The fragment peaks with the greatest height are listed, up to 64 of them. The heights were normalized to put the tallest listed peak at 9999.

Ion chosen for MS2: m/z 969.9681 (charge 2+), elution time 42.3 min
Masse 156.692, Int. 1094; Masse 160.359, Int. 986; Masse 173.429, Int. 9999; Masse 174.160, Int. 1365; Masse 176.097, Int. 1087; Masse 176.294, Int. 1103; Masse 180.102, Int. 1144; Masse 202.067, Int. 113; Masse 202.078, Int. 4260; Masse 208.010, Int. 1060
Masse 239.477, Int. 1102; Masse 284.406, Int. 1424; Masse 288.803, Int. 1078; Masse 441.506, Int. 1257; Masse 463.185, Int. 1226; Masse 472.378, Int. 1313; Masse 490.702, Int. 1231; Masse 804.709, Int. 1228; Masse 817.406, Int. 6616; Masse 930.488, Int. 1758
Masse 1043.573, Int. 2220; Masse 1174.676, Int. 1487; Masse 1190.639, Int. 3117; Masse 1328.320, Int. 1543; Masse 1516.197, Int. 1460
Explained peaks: 817.406 -> y7, 1190.639 -> y10, 1043.573 -> y9, 930.488 -> y8
Best match: LMM[Oxidation]NNEFIIPVTDETR (fair) / LM[Oxidation]MNNEFIIPVTDETR (speculative)

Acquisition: Digested with trypsin. These are HCD spectra acquired on Orbitrap Fusion.